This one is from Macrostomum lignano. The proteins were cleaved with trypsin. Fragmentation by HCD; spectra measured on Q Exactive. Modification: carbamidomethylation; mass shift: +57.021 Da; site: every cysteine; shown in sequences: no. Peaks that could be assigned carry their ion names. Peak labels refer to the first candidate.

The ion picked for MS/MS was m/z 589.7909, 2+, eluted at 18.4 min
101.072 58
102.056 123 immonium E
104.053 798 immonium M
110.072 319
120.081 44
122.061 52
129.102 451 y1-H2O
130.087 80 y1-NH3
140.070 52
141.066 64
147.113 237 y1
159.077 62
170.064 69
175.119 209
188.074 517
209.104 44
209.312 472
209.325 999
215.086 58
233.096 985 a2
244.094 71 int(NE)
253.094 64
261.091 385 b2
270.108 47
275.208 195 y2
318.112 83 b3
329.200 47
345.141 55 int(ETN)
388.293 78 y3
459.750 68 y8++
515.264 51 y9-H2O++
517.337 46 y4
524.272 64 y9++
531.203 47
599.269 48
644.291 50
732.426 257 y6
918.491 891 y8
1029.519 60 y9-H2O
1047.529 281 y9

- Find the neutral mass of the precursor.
  1177.567 Da, i.e. (m/z − 1.00728) × 2.

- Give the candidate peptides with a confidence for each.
  MEGETNELKK - confident, 99%